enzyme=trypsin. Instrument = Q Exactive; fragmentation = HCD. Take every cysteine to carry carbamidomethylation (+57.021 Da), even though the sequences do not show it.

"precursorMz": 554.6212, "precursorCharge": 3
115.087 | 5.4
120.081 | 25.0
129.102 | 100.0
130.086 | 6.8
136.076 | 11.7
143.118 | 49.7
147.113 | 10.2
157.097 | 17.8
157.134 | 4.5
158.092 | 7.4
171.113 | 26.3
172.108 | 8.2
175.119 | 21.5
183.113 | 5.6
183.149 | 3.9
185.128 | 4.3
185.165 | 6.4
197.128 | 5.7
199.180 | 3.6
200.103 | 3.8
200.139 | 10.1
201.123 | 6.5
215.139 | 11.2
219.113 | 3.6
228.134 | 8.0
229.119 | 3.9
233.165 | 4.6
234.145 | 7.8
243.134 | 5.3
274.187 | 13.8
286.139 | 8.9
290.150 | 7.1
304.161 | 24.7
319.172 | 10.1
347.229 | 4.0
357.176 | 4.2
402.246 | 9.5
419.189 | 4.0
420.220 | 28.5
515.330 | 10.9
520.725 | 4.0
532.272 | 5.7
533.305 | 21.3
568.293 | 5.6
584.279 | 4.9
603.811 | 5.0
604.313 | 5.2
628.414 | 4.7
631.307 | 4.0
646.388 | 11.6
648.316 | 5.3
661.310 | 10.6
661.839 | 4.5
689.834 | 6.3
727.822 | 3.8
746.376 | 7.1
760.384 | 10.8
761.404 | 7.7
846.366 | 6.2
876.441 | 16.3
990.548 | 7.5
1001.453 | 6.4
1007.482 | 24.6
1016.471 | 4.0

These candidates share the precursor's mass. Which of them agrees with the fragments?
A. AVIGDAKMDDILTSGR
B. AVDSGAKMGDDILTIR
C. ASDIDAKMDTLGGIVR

Choose A, AVIGDAKMDDILTSGR. Totals of matched b and y ions: 13 for A, 4 for B and 2 for C.

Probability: 99%
Marked peaks: 143.118 = a(2)+, 158.092 = y(1)-NH3+, 171.113 = b(2)+, 175.119 = y(1)+, 286.139 = int. IGD, 319.172 = y(3)+, 357.176 = int. IGDA, 420.220 = y(4)+, 533.305 = y(5)+, 568.293 = y(10)++, 603.811 = y(11)++, 604.313 = y(11)++ isotope, 646.388 = y(6)+, 689.834 = y(13)++, 746.376 = y(14)++, 876.441 = y(8)+, 1007.482 = y(9)+, 1016.471 = b(10)+